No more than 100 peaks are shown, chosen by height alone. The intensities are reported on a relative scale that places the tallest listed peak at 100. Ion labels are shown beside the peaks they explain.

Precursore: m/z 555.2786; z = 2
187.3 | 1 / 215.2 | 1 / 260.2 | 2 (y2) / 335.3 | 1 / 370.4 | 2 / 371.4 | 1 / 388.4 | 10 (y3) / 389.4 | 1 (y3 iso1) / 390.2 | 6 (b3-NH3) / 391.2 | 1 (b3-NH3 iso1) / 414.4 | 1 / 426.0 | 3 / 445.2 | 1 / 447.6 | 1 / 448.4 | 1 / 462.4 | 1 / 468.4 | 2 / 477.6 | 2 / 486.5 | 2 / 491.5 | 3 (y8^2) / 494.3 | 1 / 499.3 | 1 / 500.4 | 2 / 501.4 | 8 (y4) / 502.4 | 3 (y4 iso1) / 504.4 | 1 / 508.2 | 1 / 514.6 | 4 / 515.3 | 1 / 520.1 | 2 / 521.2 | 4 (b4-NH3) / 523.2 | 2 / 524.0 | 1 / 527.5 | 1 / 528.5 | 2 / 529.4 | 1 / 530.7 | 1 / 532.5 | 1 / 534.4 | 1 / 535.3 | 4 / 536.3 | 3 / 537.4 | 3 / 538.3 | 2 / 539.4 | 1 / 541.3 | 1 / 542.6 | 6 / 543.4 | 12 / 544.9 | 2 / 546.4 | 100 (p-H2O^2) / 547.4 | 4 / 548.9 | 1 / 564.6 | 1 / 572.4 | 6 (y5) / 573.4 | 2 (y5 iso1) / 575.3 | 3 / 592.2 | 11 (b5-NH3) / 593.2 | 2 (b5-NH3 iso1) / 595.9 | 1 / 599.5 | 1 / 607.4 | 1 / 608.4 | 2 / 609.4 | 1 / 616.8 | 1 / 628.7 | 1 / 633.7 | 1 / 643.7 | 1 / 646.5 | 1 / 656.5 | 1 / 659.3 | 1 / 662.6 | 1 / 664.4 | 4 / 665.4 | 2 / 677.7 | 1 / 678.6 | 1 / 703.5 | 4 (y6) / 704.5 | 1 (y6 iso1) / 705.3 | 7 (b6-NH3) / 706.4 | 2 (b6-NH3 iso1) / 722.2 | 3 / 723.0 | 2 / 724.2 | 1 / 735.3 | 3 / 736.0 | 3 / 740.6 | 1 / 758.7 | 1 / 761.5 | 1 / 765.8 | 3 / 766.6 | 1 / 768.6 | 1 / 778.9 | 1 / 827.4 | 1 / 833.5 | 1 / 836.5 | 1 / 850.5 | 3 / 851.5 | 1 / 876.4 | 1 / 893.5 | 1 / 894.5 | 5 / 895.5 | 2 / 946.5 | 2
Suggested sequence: QMM[+15.9949]MAIQIK
Confidence in the match: 70%
Runners-up: QM[+15.9949]MMAIQIK [25%]
The doubt is over which residue is modified.
Measured neutral mass: 1108.543 Da

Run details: The sample comes from Magallana gigas. Sample conditions: material: gill mitochondria; extract: phosphoprotein-enriched mitochondrial proteins. Cleavage enzyme: trypsin. Fragment tolerance: 0.5 m/z.